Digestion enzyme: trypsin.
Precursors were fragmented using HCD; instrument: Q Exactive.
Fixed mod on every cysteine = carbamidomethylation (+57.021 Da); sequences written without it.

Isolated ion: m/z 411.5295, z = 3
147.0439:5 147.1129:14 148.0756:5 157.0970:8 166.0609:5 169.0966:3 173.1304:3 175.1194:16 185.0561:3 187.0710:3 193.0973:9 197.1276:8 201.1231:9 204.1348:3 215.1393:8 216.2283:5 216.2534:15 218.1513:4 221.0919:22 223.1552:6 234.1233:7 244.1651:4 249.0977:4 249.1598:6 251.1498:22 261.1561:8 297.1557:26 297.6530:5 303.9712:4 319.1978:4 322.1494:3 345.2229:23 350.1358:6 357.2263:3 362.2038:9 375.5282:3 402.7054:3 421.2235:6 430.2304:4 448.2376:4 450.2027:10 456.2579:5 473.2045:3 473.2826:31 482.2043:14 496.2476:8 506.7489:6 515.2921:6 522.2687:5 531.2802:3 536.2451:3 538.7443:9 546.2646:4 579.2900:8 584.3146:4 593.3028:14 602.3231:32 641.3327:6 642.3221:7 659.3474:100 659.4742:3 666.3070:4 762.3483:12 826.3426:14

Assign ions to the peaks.
* 147.1129 = y1+ +K
* 218.1513 = y2+ +A
* 319.1978 = y3+ +T
* 448.2376 = y4+ +E
* 666.3070 = y6+ +AM[Oxidation]
* 826.3426 = y7+ +C
* 482.2043 = y8++ +H
* 538.7443 = y9++ +L
* 157.0970 = b2+ +GV
* 201.1231 = y2-NH3+
* 430.2304 = y4-H2O+
* 531.2802 = y5-CH4SO+
* 762.3483 = y7-CH4SO+
* 450.2027 = y8-CH4SO++
* 473.2045 = y8-H2O++
* 506.7489 = y9-CH4SO++

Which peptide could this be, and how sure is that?
- GVLHCAM[Oxidation]ETAK (firm)
Likely co-fragmented peptide: YGEQGLR, 2+, precursor 411.71. Ions: y1+ 175.1194, b2+ 221.0919, y3+ 345.2229, b3+ 350.1358, y4+ 473.2826, y5+ 602.3231, y6+ 659.3474